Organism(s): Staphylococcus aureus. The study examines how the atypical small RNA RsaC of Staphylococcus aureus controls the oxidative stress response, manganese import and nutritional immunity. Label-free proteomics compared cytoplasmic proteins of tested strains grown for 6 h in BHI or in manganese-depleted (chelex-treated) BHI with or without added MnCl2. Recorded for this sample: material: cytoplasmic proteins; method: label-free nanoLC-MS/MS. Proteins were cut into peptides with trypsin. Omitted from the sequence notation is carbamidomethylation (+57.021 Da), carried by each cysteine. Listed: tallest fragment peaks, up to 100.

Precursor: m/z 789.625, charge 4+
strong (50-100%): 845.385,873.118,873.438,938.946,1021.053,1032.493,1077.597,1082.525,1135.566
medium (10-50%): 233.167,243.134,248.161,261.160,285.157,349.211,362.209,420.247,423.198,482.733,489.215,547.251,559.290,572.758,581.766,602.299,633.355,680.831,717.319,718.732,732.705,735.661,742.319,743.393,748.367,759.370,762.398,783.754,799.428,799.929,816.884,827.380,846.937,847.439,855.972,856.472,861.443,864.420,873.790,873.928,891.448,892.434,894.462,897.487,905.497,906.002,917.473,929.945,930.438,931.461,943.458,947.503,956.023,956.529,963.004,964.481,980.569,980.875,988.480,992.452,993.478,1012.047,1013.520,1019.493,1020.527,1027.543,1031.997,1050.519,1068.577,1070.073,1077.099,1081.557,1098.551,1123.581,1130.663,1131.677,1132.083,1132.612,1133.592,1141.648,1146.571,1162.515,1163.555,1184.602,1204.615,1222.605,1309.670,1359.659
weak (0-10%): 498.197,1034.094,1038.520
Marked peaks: y16++ (873.438); y17++ (938.946); y10 (1135.566); b8 (845.385); y20++ (1082.525); y19++ isotope (1032.493); y11 (1222.605); y18++ (988.480); y19++ (1031.997); y15++ (816.884); b9 (992.452); y17-NH3++ (930.438); y3 (349.211); b5 (602.299); y2 (248.161); int. NVA (285.157); b11-H2O++ (581.766); b6 (717.319); b11-H2O (1162.515); y4 (420.247); y12 (1359.659); y10-H2O++ (559.290); y14++ (759.370); b10++ (547.251); y17-H2O++ (929.945); y7 (762.398); y16-H2O++ (864.420); b8++ (423.198); y8 (891.448); b8-H2O (827.380); b4 (489.215); y6 (633.355); y9 (1038.520)
Shortlist:
1. CKEAIDAGFTSVMIDASHSPFEENVATTK - confident, 99%
Modified residues: only the fixed ones | Elemental formula: C135H211N35O48S2 | Monoisotopic mass: 3154.4587 Da | Cleavages seen: 21 of 28 | Protein match: Fructose-bisphosphate aldolase (fba, P67477) | Protein's organism: Staphylococcus aureus | Measured neutral mass: 3154.471 Da | Order not fixed by the main ion series: C1-A4, A7-G8, A16-S17, N24-V25, T28-K29